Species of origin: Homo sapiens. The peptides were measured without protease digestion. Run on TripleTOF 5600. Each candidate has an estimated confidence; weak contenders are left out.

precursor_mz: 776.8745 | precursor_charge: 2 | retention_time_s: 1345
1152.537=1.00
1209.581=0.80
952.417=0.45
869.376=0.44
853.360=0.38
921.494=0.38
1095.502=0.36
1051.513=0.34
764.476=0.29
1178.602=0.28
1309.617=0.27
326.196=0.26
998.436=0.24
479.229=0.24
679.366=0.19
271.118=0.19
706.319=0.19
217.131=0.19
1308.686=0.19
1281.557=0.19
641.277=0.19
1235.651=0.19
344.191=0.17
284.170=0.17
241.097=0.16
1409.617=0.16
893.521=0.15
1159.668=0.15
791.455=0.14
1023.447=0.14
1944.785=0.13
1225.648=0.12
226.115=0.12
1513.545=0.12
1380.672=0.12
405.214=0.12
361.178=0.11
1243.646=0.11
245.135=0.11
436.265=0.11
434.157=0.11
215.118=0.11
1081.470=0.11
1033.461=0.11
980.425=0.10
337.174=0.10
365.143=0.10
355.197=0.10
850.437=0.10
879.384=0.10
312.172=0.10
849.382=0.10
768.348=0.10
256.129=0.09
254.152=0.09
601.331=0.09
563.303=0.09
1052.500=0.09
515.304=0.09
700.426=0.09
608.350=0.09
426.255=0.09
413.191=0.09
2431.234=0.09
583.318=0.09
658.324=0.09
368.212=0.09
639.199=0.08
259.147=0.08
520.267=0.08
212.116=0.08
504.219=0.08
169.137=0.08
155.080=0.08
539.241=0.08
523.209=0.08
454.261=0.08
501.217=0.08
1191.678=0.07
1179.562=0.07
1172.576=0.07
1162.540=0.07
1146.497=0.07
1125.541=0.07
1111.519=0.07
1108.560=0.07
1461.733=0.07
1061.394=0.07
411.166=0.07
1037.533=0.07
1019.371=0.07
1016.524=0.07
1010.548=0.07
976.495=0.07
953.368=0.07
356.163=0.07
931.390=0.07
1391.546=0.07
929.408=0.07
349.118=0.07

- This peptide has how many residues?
  It contains 14 residues.

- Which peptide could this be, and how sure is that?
  FPVGTVVEYECRPG
Reliability: 99%
Lower-ranked matches: none in contention

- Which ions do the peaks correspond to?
  853.36 → y_7
952.42 → y_8
1051.51 → y_9
1152.54 → y_10
1209.58 → y_11
1308.69 → y_12
245.14 → b_2
344.19 → b_3
601.33 → b_6
700.43 → b_7
1380.67 → b_12
155.08 → y_2-H2O
312.17 → y_3-NH3
706.32 → y_6-H2O
1033.46 → y_9-H2O
326.20 → b_3-H2O
583.32 → b_6-H2O
217.13 → a_2
768.35 → precursor-NH3++
254.15 → internal PVG
355.20 → internal PVGT
1052.50 → y_9 isotope